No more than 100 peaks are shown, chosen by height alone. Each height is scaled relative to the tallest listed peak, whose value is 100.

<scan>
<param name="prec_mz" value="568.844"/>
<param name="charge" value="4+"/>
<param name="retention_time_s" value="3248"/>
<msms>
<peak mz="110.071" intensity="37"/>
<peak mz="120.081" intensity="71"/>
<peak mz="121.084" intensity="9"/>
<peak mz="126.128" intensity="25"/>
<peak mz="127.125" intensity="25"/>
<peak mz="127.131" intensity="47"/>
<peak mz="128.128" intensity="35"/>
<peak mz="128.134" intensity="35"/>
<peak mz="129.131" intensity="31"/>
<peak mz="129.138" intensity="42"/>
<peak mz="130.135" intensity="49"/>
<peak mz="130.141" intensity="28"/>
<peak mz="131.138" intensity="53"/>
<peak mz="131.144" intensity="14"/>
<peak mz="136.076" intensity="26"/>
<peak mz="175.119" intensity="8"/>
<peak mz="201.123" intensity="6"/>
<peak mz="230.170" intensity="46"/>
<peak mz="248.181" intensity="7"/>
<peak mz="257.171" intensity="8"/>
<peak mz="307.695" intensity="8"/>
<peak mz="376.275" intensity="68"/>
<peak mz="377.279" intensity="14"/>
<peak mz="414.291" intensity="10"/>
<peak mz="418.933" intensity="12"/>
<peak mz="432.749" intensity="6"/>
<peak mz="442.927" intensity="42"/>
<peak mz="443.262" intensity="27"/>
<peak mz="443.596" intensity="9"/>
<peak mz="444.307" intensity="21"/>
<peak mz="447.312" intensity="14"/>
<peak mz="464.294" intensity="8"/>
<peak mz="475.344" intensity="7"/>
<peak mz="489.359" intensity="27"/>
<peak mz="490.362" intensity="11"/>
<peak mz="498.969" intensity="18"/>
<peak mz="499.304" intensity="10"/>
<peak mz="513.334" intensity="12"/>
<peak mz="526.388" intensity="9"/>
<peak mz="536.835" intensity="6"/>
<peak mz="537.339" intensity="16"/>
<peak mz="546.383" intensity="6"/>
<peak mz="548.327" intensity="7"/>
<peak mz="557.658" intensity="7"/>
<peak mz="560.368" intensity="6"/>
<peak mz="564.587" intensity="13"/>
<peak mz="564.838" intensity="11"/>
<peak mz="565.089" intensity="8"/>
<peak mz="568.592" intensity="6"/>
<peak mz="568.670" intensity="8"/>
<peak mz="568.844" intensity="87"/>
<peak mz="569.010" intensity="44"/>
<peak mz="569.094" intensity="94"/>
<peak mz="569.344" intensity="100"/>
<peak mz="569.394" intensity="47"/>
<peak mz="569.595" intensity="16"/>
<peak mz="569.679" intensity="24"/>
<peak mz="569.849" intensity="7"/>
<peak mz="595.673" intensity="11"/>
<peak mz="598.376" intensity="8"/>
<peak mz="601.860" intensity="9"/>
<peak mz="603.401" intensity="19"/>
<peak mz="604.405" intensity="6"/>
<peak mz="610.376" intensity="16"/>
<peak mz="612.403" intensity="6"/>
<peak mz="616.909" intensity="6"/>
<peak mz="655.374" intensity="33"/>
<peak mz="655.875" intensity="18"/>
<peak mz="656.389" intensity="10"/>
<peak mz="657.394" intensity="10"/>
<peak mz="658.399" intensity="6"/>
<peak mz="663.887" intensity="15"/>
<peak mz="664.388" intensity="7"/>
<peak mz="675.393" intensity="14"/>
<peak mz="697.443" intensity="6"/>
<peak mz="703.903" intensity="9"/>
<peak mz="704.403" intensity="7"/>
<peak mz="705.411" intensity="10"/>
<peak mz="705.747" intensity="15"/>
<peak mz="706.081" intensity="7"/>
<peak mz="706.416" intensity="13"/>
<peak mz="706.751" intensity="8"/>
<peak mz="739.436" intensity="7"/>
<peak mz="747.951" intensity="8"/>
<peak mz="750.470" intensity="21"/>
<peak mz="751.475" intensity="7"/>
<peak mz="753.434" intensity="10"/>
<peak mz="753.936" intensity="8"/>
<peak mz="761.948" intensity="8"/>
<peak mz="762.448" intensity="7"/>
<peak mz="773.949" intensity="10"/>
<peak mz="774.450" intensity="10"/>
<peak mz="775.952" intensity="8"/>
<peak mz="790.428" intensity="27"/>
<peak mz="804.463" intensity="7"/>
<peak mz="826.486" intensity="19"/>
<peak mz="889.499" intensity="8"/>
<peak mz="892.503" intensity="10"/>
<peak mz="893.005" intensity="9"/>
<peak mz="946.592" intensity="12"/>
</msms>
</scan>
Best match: [+229.1629]-RVESLIQRDPVFNLK[+229.1629]
Certainty: confident, 99%
Modified residues: a TMT 6/10/11-plex tag on the N-terminus and a TMT 6/10/11-plex tag on K15
Molecular formula: C97[13C]8H176N26[15N]2O27
Monoisotopic mass: 2271.3469 Da
Matched intensity: 66%
Bonds covered: 7 of 14
Organism: Mus musculus
Residues whose order the peaks leave open: R1-E3, S4-I6, Q7-D9, P10-V11
Identified fragments:
120.081  imm F
121.084  imm F isotope
126.128  reporter
127.125  reporter
127.131  reporter
128.128  reporter
128.134  reporter
129.131  reporter
129.138  reporter
130.135  reporter
130.141  reporter
131.138  reporter
131.144  reporter
201.123  int SL
230.170  whole tag
307.695  b3^2+
376.275  y1
377.279  y1 isotope
442.927  b9^3+
443.262  b9^3+ isotope
443.596  b9^3+ 2nd isotope
464.294  b6^2+
489.359  y2
490.362  y2 isotope
564.587  prec-17^4+
564.838  prec-17^4+ isotope
565.089  prec-17^4+ 2nd isotope
568.844  prec^4+
569.094  prec^4+ isotope
569.344  prec^4+ 2nd isotope
569.595  prec^4+ 3rd isotope
603.401  y3
604.405  y3 isotope
655.374  b9-17^2+
655.875  b9-17^2+ isotope
663.887  b9^2+
664.388  b9^2+ isotope
703.903  b10-17^2+
704.403  b10-17^2+ isotope
750.470  y4
751.475  y4 isotope
753.434  b11-17^2+
753.936  b11-17^2+ isotope
761.948  b11^2+
762.448  b11^2+ isotope
892.503  b13^2+
893.005  b13^2+ isotope
946.592  y6

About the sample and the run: Species: Mus musculus. Experimental condition: strain: C57BL/6N; sex: male and female mixed in TMT set. Protease: trypsin. Tandem mass spectra were obtained on Orbitrap Exploris 240 by means of HCD fragmentation.